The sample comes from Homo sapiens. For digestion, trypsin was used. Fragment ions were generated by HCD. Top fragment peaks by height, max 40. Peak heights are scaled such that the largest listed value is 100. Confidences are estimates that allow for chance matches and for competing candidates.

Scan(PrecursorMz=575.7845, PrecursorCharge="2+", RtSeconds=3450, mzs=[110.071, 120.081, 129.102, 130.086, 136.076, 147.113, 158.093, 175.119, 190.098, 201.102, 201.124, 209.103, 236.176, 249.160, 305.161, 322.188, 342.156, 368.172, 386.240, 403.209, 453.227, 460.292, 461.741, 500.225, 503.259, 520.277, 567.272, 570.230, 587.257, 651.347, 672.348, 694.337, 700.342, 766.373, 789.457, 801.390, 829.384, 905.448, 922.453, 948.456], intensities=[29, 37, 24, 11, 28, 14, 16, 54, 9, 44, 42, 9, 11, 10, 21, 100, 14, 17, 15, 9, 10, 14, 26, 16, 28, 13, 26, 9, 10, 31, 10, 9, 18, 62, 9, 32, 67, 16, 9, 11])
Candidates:
* [Acetyl]-WRDSLEFR (prob. 99%)
Molecular formula: C52H75N15O15 | Calculated mass: 1149.5567 Da | Matched intensity: 71% | Cleavages seen: 7 of 7 | Protein match: Alpha-1-antichymotrypsin (SERPINA3, P01011) | Location: 299-306 | Taxon: Homo sapiens | Order not shown by the fragments: none
Assignments: y2 (322.188); b6 (829.384); y6 (766.373); y1 (175.119); a1 (201.102); SL internal (201.124); F immonium (120.081); a6 (801.390); y5 (651.347); y7^2 (461.741); parent-NH3^2 (567.272); y2-NH3 (305.161); b5 (700.342); b2-NH3 (368.172); y1-NH3 (158.093); b3 (500.225); y7-NH3 (905.448); a5 (672.348); y7-NH3^2 (453.227); b4 (587.257); b4-NH3 (570.230)